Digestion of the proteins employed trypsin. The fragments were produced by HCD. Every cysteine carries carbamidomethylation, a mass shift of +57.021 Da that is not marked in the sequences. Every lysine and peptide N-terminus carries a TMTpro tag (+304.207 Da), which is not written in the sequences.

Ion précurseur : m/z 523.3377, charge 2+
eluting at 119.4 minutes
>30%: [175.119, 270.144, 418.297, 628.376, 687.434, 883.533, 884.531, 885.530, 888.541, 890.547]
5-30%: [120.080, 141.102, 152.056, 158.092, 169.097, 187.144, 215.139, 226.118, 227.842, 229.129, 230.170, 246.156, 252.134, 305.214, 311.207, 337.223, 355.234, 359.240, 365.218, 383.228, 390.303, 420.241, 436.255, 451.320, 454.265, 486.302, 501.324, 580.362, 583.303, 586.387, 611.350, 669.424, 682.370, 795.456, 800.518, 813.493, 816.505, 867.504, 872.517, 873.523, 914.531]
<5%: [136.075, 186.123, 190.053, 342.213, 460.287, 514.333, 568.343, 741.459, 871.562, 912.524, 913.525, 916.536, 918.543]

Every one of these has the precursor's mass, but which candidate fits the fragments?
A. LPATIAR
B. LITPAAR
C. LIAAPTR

A = LPATIAR.

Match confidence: 0.99
Assigned peaks:
- y1-NH3, 158.092
- y1, 175.119
- y2-NH3, 229.129
- y2, 246.156
- int(PAT-H2O), 252.134
- int(PAT), 270.144
- intact tag, 305.214
- y3-NH3, 342.213
- y3, 359.240
- int(PATI), 383.228
- a1, 390.303
- b1, 418.297
- int(PATIA), 454.265
- y4, 460.287
- parent-H2O++, 514.333
- b3, 586.387
- y6-NH3, 611.350
- y6, 628.376
- b4-H2O, 669.424
- b4, 687.434
- b5, 800.518
- b6, 871.562